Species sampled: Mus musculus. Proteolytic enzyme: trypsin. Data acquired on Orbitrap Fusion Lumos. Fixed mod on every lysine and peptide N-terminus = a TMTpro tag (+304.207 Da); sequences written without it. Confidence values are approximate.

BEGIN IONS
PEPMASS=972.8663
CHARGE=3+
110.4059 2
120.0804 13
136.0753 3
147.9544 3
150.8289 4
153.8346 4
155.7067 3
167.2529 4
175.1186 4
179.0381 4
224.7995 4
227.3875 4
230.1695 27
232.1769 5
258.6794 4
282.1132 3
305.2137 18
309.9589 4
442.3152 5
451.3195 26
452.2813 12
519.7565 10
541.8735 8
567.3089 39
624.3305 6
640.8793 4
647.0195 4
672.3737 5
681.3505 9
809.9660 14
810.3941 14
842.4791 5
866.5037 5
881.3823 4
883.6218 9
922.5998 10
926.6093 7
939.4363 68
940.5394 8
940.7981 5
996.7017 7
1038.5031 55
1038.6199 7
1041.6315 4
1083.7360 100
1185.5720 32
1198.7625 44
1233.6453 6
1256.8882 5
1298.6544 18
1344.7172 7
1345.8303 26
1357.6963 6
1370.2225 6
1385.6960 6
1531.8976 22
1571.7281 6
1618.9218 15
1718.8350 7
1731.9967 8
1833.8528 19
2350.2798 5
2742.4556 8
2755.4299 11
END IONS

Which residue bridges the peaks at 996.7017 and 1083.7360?
The match is serine (S): gap 87.0343, residue mass 87.0320.

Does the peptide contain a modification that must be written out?
Yes. Modification entry: deamidation on N14.

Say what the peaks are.
451.3195 [y1 +K] | 883.6218 [y2 +K] | 442.3152 [y2^2] | 996.7017 [y3 +L] | 1083.7360 [y4 +S] | 1198.7625 [y5 +N[Deamidated]] | 1345.8303 [y6 +F] | 1531.8976 [y8 +GE] | 1618.9218 [y9 +S] | 809.9660 [y9^2] | 1731.9967 [y10 +L] | 866.5037 [y10^2] | 2350.2798 [y16] | 452.2813 [b1 +F] | 567.3089 [b2 +D] | 624.3305 [b3 +G] | 681.3505 [b4 +G] | 810.3941 [b5 +E] | 939.4363 [b6 +E] | 1038.5031 [b7 +V] | 1185.5720 [b8 +F] | 1298.6544 [b9 +L] | 1385.6960 [b10 +S] | 1718.8350 [b13 +GEF] | 1833.8528 [b14 +N[Deamidated]] | 1233.6453 [b17^2 +SLK] | 1357.6963 [a10] | 120.0804 [Imm-F] | 305.2137 [tag ion]

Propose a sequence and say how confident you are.
FDGGEEVFLSGEFN[Deamidated]SLKK - confident

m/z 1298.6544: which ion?
m/z 1298.6544 is identified as b9, representing the first 9 residues (FDGGEEVFL), charge 1+.

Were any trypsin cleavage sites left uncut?
Missed cleavage count: 1; located after K17.